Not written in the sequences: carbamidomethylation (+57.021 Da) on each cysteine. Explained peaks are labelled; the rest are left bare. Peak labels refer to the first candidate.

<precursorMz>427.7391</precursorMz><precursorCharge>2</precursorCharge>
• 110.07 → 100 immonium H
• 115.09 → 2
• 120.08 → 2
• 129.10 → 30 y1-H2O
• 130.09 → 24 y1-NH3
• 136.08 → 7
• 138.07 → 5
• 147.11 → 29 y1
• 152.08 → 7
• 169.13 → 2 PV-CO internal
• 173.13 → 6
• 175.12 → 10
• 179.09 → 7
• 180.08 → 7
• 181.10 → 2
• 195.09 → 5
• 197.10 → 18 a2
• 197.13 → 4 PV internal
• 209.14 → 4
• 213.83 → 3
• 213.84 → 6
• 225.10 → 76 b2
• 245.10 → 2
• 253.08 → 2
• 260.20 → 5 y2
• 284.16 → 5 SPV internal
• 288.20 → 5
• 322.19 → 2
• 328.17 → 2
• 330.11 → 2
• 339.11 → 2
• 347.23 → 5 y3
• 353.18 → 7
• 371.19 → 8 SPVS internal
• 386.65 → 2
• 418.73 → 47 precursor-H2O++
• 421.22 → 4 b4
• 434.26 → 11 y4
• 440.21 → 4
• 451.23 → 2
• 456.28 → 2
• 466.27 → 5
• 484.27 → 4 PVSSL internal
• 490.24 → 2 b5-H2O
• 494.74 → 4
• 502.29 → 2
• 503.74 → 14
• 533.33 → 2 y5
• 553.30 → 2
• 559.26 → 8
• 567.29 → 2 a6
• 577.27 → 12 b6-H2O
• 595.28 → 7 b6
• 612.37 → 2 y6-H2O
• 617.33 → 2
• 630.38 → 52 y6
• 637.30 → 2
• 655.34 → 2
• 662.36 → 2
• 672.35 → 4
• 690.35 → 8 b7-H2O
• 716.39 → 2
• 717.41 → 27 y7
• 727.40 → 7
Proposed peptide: HSPVSSLK 99%
Modifications: none
Theoretical neutral mass: 853.4658 Da
Precursor mass error: -2.5 ppm
Explained intensity: 75%
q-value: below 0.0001
Source protein: Ankyrin-2 (Ank2, Q8C8R3)
Location: 1850-1857
Precursor neutral mass: 853.464 Da

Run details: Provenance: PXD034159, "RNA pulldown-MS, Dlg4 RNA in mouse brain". Species sampled: Mus musculus. Adult mouse brain lysate incubated with 5'-biotin RNA probes (A or m6A) on streptavidin-agarose, washed, eluted with free biotin; LC-MS/MS on Q Exactive HF, some runs by MudPIT. The sample: material: brain lysate; extract: RNA pulldown eluate (biotin elution). Digest: trypsin. Analysis was carried out on Q Exactive HF.